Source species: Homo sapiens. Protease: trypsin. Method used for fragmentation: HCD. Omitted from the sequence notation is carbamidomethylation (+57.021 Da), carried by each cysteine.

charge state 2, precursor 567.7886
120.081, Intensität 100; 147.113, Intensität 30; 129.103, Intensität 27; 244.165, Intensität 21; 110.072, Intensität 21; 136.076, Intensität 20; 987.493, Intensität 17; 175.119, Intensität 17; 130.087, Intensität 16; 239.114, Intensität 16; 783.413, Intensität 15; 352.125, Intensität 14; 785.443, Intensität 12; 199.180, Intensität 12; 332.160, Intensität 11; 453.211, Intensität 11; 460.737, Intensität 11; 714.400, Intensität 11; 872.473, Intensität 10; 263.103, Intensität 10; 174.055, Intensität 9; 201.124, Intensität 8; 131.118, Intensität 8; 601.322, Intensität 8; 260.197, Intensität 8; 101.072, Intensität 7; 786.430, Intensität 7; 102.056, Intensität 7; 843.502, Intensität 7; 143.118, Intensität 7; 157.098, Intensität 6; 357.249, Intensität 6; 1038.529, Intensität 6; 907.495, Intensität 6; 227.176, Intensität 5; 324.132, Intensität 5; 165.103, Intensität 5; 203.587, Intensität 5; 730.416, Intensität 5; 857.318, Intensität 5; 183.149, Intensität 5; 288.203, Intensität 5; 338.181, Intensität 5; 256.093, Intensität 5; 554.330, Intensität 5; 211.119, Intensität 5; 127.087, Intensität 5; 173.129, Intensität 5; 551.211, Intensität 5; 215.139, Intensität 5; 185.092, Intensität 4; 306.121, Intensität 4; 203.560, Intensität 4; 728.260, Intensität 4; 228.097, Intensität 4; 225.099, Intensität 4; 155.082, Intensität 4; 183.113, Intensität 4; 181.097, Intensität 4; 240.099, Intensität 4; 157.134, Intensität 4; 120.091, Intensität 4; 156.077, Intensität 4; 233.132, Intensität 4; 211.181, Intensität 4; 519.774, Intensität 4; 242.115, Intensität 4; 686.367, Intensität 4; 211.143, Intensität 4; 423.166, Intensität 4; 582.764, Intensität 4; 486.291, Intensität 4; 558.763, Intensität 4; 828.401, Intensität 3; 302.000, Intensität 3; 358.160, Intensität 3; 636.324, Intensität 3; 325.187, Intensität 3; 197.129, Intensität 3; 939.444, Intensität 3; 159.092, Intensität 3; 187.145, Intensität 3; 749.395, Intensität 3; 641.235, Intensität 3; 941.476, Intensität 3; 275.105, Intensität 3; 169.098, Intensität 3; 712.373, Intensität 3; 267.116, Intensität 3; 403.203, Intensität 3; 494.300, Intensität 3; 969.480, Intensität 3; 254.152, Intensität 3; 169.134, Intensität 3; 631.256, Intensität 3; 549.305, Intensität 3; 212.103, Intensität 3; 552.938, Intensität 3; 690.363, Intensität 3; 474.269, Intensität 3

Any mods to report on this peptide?
No, none.

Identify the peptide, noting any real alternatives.
1) FDSALEDLPK	almost certain

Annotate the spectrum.
- 102.056: Imm-E
- 120.081: Imm-F
- 129.103: y_1-H2O
- 130.087: y_1-NH3
- 147.113: y_1
- 244.165: y_2
- 263.103: b_2
- 357.249: y_3
- 358.160: LED internal
- 601.322: y_5
- 714.400: y_6
- 785.443: y_7
- 872.473: y_8
- 969.480: y_9-H2O
- 987.493: y_9

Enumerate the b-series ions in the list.
b2.

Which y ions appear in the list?
y1, y2, y3, y5, y6, y7, y8 and y9.